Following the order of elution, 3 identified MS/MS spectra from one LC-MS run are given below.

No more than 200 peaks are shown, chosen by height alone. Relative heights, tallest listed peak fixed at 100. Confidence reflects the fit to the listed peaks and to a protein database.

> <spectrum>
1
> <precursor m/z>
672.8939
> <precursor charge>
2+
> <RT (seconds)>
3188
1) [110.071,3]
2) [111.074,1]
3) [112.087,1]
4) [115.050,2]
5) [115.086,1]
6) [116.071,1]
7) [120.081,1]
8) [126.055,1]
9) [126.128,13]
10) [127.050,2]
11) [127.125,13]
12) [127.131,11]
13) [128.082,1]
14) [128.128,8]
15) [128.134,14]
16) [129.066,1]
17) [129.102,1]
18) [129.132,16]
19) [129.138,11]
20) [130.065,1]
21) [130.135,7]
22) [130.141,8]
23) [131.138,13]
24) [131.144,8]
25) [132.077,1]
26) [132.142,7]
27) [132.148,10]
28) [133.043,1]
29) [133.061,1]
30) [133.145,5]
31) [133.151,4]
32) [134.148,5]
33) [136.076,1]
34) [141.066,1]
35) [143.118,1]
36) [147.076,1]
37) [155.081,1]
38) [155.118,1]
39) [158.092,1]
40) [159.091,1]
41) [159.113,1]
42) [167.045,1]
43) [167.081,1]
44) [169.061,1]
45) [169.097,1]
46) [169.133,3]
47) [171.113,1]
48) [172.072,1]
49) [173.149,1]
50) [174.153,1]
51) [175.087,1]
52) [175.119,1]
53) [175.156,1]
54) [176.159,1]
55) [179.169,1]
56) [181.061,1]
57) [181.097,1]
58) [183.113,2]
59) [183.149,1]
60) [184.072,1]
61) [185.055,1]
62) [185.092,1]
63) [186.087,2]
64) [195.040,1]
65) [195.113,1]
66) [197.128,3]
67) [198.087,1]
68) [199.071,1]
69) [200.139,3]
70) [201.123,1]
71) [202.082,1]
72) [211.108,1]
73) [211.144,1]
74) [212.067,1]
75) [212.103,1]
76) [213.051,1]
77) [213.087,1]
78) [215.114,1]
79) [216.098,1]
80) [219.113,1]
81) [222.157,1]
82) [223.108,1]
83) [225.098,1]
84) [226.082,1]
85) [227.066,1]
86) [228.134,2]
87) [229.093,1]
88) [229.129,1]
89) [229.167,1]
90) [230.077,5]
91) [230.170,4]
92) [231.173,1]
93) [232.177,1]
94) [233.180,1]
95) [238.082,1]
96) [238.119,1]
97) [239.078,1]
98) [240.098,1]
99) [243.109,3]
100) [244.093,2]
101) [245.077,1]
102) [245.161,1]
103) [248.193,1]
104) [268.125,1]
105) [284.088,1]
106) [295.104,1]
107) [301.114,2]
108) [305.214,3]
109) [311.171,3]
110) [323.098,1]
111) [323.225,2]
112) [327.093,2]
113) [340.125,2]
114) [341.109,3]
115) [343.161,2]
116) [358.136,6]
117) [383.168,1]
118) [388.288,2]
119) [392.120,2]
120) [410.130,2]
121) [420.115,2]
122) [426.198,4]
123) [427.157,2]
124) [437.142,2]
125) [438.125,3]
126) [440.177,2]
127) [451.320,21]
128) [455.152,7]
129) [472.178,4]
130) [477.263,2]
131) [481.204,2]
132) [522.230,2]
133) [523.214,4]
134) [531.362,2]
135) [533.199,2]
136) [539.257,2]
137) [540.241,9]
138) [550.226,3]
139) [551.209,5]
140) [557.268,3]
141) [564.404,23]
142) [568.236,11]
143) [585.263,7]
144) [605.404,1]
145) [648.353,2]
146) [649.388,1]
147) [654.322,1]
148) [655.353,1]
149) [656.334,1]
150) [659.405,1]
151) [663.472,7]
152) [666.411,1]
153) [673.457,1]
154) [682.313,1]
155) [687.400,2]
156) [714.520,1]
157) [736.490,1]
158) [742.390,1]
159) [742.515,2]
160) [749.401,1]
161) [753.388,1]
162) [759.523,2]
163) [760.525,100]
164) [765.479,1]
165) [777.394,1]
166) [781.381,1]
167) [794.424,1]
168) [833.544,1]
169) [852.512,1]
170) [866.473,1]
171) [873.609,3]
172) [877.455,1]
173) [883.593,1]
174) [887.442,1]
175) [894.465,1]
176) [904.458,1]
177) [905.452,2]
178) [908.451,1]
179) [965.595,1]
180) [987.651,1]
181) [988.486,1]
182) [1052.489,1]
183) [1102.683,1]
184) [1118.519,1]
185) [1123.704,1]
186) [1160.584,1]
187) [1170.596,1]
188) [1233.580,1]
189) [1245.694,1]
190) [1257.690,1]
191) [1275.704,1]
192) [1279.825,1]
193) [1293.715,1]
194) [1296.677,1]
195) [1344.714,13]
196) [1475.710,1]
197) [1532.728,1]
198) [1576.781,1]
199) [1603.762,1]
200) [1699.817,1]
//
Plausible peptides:
1) GGQDNIPVLK(+304.21) (99%)
Mass error: -0.1 ppm
Species: Rattus norvegicus
Precursor neutral mass: 1343.773 Da
Order not shown by the fragments: none
Fragment assignments: y4 760.525, y2 564.404, y1 451.320, reporter ion 129.132, reporter ion 128.134, reporter ion 131.138, reporter ion 126.128, reporter ion 127.125, reporter ion 127.131, reporter ion 129.138, b6-NH3 568.236, reporter ion 132.148, reporter ion 130.141, reporter ion 128.128, reporter ion 131.144, b6 585.263, reporter ion 132.142, b5-NH3 455.152, reporter ion 130.135, y3 663.472, b4 358.136, reporter ion 134.148, reporter ion 133.145, internal DN 230.077, reporter ion 133.151, b5 472.178, internal PV-CO 169.133, b3 243.109, internal PV 197.128, b4-NH3 341.109, a6 557.268, intact tag 305.214, internal NI-CO 200.139, y5 873.609, b4-H2O 340.125, b2 115.050, internal QD 244.093, internal DNI 343.161, y4-H2O 742.515, internal NI 228.134, internal GQ 186.087, internal GQD 301.114, a3 215.114, y6 987.651, b3-NH3 226.082, internal DN-CO 202.082, internal GQ-CO 158.092, a7 654.322, b8 781.381, b3-H2O 225.098, a8 753.388, internal QD-CO 216.098, y7 1102.683, b7 682.313, internal IP 211.144, internal IP-CO 183.149, b9 894.465, a9 866.473

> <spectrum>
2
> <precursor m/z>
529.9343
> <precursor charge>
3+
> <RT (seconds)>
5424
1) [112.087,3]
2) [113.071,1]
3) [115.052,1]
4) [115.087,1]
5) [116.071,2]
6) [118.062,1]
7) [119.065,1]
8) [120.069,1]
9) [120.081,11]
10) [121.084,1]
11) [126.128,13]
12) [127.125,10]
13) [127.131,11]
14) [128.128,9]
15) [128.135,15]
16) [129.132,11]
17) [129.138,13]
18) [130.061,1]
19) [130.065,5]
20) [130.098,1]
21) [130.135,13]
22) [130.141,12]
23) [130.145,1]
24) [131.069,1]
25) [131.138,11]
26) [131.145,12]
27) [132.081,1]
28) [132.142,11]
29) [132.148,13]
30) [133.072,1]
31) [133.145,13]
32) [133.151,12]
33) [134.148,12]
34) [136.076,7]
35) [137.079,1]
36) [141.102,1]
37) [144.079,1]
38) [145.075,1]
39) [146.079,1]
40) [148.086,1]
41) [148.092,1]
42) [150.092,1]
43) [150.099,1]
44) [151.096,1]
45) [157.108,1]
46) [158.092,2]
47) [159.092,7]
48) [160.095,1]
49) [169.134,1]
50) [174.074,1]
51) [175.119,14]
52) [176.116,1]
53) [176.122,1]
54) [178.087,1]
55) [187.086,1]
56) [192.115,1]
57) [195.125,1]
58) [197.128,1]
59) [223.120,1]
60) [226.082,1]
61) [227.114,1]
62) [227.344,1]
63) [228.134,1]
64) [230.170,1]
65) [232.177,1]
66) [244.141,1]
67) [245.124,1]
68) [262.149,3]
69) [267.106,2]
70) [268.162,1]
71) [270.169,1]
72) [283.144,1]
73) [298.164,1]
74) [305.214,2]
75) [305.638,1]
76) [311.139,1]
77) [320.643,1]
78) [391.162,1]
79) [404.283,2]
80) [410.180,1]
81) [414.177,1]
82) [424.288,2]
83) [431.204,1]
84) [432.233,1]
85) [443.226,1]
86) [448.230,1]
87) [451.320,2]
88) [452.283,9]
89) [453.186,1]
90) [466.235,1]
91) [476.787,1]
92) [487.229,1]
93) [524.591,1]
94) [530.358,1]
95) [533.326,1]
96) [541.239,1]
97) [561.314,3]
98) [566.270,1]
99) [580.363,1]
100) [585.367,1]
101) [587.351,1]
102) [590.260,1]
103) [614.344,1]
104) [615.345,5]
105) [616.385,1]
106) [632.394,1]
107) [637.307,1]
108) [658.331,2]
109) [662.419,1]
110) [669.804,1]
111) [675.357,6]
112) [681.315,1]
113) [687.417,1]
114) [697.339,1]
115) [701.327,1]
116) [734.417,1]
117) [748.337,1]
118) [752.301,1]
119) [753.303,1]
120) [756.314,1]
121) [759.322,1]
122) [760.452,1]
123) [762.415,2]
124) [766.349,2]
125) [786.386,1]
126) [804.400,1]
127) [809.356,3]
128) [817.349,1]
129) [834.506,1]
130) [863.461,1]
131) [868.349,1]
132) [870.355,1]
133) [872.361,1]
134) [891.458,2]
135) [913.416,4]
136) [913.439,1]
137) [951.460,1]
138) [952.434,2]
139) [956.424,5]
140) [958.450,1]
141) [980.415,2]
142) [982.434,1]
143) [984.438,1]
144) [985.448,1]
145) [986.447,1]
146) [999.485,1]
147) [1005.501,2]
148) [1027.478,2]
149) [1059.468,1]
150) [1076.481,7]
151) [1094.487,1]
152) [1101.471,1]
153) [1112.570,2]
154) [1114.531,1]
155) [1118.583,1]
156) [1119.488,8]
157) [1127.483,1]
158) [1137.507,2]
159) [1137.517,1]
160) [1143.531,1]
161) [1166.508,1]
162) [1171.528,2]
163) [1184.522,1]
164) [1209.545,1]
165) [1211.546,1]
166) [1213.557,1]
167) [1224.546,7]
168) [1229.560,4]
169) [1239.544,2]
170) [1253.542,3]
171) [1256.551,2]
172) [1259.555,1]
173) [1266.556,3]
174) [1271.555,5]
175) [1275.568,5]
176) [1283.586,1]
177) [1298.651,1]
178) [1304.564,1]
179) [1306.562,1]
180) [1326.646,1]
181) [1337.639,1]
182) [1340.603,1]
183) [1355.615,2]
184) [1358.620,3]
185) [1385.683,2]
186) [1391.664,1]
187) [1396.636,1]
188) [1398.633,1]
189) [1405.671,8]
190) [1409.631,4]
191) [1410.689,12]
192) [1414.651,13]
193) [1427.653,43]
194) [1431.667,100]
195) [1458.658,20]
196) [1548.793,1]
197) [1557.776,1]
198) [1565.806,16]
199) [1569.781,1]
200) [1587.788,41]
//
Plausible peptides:
1) (+304.21)-FYFENLWSR + a sodium ion in place of a proton (+21.982 Da) (site open) (90%)
Species: Rattus norvegicus
Precursor neutral mass: 1586.781 Da
Fragment assignments: precursor 1587.788, reporter ion 128.135, y1 175.119, reporter ion 126.128, reporter ion 130.135, reporter ion 132.148, reporter ion 133.145, reporter ion 129.138, reporter ion 134.148, reporter ion 133.151, reporter ion 131.145, reporter ion 130.141, reporter ion 127.131, reporter ion 131.138, reporter ion 129.132, imm(F) 120.081, reporter ion 132.142, reporter ion 127.125, reporter ion 128.128, b1 452.283, y8-NH3 1119.488, imm(Y) 136.076, imm(W) 159.092, y5 675.357, y7-NH3 956.424, b2 615.345, imm(R-NH3) 112.087, y6-NH3 809.356, y2 262.149, y4 561.314, y1-NH3 158.092, b3 762.415, a1 424.288, intact tag 305.214, b5 1027.478, y5-NH3 658.331, y3 448.230, y3-NH3 431.204, a3 734.417, b8-NH3 1396.636, a7 1298.651, y2-NH3 245.124, y1 iso1 176.122, b4 913.439, b7 1326.646, imm(Y) iso1 137.079, y1-H2O 157.108, a2 587.351, imm(F) iso1 121.084, imm(W) iso1 160.095, y2-H2O 244.141, a5 999.485, reporter ion 130.145, y7++ 487.229

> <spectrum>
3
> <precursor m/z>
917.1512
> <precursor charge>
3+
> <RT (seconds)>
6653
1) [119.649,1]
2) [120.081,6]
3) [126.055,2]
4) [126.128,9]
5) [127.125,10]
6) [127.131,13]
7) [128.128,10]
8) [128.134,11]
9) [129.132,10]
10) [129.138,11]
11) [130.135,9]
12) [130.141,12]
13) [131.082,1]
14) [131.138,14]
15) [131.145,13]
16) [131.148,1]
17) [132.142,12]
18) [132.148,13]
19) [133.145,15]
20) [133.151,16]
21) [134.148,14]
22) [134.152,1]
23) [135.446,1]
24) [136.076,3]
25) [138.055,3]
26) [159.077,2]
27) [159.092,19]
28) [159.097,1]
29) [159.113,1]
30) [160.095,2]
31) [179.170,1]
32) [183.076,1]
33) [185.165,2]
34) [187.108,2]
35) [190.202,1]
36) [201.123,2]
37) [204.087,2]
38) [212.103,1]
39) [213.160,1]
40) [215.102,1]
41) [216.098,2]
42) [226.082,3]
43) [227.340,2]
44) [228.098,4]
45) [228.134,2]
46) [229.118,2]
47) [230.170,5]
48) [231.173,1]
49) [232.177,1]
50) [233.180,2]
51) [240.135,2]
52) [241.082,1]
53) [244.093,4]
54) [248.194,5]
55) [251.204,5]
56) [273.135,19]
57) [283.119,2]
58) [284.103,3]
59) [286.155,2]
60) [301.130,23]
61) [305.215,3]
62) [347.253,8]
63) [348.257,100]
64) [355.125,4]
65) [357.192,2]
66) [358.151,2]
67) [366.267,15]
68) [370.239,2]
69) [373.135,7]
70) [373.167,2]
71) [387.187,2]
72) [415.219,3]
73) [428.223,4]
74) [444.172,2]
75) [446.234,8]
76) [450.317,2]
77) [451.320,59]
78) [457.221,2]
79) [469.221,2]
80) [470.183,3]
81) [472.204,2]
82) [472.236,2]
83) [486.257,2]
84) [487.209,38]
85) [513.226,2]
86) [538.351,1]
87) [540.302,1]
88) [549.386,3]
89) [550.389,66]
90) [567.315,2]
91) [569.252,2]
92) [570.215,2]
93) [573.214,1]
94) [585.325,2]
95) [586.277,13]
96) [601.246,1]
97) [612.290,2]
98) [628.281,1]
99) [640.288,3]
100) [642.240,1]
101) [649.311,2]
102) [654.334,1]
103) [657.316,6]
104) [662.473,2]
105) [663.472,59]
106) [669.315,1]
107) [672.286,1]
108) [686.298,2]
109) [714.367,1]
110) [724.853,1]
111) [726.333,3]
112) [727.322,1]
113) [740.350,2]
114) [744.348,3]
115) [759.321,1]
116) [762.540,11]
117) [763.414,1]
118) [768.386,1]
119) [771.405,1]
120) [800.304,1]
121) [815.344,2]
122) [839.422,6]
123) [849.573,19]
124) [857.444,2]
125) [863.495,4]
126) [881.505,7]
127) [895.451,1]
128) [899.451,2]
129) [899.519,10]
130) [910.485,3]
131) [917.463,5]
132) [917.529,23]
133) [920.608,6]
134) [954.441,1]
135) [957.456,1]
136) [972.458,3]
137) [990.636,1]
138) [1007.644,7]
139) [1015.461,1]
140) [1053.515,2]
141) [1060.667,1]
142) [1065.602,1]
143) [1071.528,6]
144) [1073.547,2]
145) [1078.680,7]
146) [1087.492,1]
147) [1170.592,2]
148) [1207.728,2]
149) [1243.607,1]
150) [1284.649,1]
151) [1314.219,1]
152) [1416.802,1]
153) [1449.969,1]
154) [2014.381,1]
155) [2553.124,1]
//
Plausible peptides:
1) NWWVASIDVVENEEASASVIVK(+304.21) (99%)
Mass error: +0.8 ppm
Species: Rattus norvegicus
Precursor neutral mass: 2748.432 Da
Order not shown by the fragments: N1-W2, I7-D8, E11-E13
Fragment assignments: y2 550.389, y3 663.472, y1 451.320, b3 487.209, b2 301.130, y5 849.573, a2 273.135, imm(W) 159.092, reporter ion 133.151, reporter ion 133.145, reporter ion 131.138, reporter ion 134.148, reporter ion 127.131, reporter ion 131.145, reporter ion 132.148, b4 586.277, reporter ion 130.141, reporter ion 132.142, y4 762.540, reporter ion 128.134, reporter ion 129.138, reporter ion 129.132, reporter ion 127.125, reporter ion 128.128, reporter ion 130.135, reporter ion 126.128, y7 1007.644, y8 1078.680, internal ENE 373.135, y6 920.608, b9 1071.528, b5 657.316, b7-H2O 839.422, internal EN 244.093, internal ENE-H2O 355.125, b3-NH3 470.183, b8 972.458, internal EN-H2O 226.082, intact tag 305.215, b2-NH3 284.103, internal SIDV 415.219, b6-H2O 726.333, b5-NH3 640.288, b6 744.348, b4-NH3 569.252, internal ID 229.118, b9-H2O 1053.515, internal VI-CO 185.165, internal AS 159.077, b10 1170.592, y9 1207.728, internal WVA 357.192, internal WW 373.167, internal NEEA 444.172, b2-H2O 283.119, internal ASID 387.187, internal VENE 472.204, internal WV 286.155, internal SI 201.123, imm(W) iso1 160.095, internal SV 187.108, internal WWV 472.236, internal EN-CO 216.098, internal AS-CO 131.082, internal VI 213.160, b6-NH3 727.322, reporter ion 131.148, internal SV-CO 159.113, internal DV 215.102, reporter ion 134.152, b8-H2O 954.441, y8-H2O 1060.667

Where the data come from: The biological material was derived from Rattus norvegicus. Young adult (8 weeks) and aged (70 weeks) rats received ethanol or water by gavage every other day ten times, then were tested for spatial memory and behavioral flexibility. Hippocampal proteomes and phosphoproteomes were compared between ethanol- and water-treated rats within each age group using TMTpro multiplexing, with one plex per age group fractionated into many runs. Conditions of this sample: material: hippocampus; time: young adult (8 weeks old at start); tmt mix: ethanol gavage and water gavage rats; fraction: 19. Digest: trypsin. Acquisition was done on Q Exactive HF.